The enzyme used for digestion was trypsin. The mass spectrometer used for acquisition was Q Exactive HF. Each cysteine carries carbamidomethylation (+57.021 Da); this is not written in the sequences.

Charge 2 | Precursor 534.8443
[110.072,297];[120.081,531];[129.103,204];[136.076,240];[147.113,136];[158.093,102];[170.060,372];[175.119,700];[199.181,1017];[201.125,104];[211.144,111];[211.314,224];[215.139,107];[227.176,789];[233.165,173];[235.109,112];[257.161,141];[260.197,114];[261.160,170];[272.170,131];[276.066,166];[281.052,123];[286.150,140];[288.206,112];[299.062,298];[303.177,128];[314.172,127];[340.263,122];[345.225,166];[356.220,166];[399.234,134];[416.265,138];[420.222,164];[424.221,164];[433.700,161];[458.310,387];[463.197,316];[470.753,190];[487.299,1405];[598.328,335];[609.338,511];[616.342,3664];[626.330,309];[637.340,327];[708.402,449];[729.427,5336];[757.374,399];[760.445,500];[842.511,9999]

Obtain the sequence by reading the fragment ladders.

The neutral mass calculated from the precursor m/z 534.8443 and charge 2+ is 1067.674 Da.

y series read C-terminus first; origin at water plus a proton (19.018):
y1 175.119: +156.101 = R
y2 303.177: +128.058 = Q
y3 416.265: +113.088 = L/I
y4 487.299: +71.034 = A
y5 616.342: +129.043 = E
y6 729.427: +113.085 = L/I
y7 842.511: +113.084 = L/I
Step from the last y ion to MH+: 226.17 = tentatively L/I + L/I

The b ladder begins at 1.007 (a proton) and is read from the N-terminus:
b2 227.176: +226.169 = tentatively L/I + L/I
b3 340.263: +113.087 = L/I

What the steps support is <gap 226.169>LLEALQR; they leave the rest open. Any L could be I.

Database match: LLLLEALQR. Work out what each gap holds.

LL accounts for the 226.169 gap (calc. 226.168).
Whole peptide: calculated 1067.670 Da, measured 1067.674.

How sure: very strong
Ion assignments: 842.511 y7; 729.427 y6; 616.342 y5; 487.299 y4; 199.181 a2; 227.176 b2; 175.119 y1; 598.328 y5-H2O; 356.220 int LLE; 286.150 y2-NH3; 416.265 y3; 399.234 y3-NH3; 303.177 y2; 314.172 int LEA; 340.263 b3; 158.093 y1-NH3
Further peaks fit a co-eluting peptide: HDFLLMHVSSFIR (3+, m/z 534.62): 288.206 y2; 609.338 y5; 626.330 b5; 708.402 y6; 757.374 b6